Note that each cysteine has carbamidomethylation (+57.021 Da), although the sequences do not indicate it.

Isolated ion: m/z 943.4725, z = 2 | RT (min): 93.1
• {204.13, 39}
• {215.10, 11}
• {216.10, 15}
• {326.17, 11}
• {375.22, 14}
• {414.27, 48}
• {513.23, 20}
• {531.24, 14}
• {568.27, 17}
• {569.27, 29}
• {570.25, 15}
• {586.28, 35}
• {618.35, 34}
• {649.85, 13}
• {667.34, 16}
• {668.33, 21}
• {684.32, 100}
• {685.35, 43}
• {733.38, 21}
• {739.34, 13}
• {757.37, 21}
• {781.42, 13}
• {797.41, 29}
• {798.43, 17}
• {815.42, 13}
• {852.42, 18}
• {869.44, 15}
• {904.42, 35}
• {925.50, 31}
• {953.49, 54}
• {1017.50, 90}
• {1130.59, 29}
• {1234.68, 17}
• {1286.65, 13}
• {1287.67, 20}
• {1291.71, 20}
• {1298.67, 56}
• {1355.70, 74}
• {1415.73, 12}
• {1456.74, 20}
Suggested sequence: VDTNTGPAILM[+15.9949]DNNPLGK 99%
Modifications: oxidation on M11
Error: +2.8 ppm
Share of listed intensity explained: 47%
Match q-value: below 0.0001
Taxon: Rhizobium johnstonii
Precursor neutral mass: 1884.930 Da
Residues the ladder does not order: V1-D2, T3-N4, P7-A8, D12-N14, P15-L16, G17-K18
Interpreted peaks:
y2	204.13
b2	215.10
internal TN	216.10
y4	414.27
b5-H2O	513.23
b5	531.24
b6-H2O	570.25
y12^2	649.85
y7	757.37
b9	869.44
y8	904.42
y9	1017.50
y10	1130.59
y12-CH4SO	1234.68
y12	1298.67
y13	1355.70
y14	1456.74

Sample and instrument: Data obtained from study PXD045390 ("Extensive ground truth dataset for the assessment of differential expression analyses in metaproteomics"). Protein cleavage by trypsin. Fragmentation by HCD; spectra measured on Orbitrap Exploris 480.